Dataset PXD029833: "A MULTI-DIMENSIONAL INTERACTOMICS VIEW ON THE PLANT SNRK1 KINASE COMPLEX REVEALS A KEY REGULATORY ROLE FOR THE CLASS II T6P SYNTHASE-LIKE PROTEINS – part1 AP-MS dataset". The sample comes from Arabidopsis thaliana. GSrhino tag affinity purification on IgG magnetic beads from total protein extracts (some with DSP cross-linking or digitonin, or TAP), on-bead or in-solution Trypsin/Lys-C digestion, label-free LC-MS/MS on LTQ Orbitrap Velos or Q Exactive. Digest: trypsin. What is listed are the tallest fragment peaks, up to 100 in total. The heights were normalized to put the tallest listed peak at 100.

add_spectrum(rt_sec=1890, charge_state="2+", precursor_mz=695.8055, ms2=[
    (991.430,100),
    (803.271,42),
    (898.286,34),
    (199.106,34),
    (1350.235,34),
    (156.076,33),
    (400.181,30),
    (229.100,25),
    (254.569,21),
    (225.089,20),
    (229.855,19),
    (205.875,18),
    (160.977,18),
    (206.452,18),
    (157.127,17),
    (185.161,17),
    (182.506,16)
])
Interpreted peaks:
  156.076 y(1)
  991.430 y(9)
  199.106 b(2)
  400.181 b(4)
Best match: TPSNPMGSTTFNH
Confidence: high
Competing matches: n/a
Theoretical neutral mass: 1389.5983 Da | Explained intensity: 40% | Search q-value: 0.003 | Observed mass: 1389.596 Da | Stretches of unproven order: T1-P2, S3-N4, P5-N12